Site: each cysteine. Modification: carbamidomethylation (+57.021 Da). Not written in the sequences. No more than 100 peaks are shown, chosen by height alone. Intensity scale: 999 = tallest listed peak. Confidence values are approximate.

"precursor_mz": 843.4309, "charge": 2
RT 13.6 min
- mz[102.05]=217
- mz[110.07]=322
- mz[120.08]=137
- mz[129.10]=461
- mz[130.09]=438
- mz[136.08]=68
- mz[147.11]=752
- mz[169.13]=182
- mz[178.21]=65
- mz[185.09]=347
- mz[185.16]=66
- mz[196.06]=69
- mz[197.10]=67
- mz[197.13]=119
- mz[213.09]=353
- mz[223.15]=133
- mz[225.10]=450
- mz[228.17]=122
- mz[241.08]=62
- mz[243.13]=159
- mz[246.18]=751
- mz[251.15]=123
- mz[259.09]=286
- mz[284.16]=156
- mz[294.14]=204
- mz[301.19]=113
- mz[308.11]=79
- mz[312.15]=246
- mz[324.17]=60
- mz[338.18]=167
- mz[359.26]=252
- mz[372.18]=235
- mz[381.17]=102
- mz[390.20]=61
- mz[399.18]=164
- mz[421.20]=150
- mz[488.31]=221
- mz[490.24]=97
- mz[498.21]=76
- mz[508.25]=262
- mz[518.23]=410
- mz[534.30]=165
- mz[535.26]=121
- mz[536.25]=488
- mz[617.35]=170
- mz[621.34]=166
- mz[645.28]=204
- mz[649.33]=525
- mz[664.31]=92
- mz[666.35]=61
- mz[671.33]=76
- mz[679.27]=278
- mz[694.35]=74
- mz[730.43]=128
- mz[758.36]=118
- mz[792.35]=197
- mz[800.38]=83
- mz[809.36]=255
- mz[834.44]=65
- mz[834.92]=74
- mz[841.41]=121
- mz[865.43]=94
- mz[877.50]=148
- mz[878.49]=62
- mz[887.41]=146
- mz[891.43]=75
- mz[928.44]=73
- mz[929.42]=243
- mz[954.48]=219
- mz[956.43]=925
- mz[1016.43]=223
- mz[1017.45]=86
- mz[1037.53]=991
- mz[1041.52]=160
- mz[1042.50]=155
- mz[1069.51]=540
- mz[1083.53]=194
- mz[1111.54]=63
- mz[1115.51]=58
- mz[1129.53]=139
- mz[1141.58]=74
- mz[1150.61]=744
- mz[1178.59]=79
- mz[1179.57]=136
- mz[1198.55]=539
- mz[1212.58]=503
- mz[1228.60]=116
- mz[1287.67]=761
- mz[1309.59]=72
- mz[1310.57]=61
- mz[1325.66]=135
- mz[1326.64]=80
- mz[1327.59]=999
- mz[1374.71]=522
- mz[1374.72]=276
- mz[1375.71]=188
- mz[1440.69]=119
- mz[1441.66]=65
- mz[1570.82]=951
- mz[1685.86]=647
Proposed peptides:
  DPVSHICFIEEIVK (confidence 99%)
Modified residues: only the fixed ones
Chemical formula: C76H120N18O23S
Monoisotopic mass: 1684.8494 Da
Mass error: -1.3 ppm
Matched intensity: 78%
Bonds covered: 13 of 13
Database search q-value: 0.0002
Observed mass: 1684.847 Da
Order not shown by the fragments: none
Annotated peaks:
102.05 → imm. E
110.07 → imm. H
120.08 → imm. F
129.10 → y1-H2O
130.09 → y1-NH3
147.11 → y1
169.13 → internal-PV-CO
185.09 → a2
197.10 → internal-SH-CO
197.13 → internal-PV
213.09 → b2
223.15 → internal-HI-CO
225.10 → internal-SH
228.17 → y2-H2O
241.08 → internal-EE-H2O
243.13 → internal-IE
246.18 → y2
251.15 → internal-HI
259.09 → internal-EE
284.16 → a3
294.14 → b3-H2O
308.11 → internal-CF
312.15 → b3
324.17 → internal-VSH
338.18 → internal-SHI
359.26 → y3
372.18 → internal-IEE
381.17 → b4-H2O
390.20 → internal-FIE
399.18 → b4
488.31 → y4
498.21 → internal-SHIC
508.25 → a5
518.23 → b5-H2O
534.30 → internal-PVSHI
535.26 → b9++
536.25 → b5
617.35 → y5
621.34 → a6
649.33 → b6
664.31 → b11++
730.43 → y6
809.36 → b7
834.92 → prec-NH3++
877.50 → y7
928.44 → a8
956.43 → b8
1037.53 → y8
1041.52 → a9
1069.51 → b9
1150.61 → y9
1198.55 → b10
1287.67 → y10
1309.59 → b11-H2O
1327.59 → b11
1374.71 → y11
1375.71 → y11 iso1
1440.69 → b12
1570.82 → y13
1685.86 → prec

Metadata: Conditions of this sample: material: cells. Protein digestion was performed with trypsin. Instrument | Orbitrap Fusion Lumos.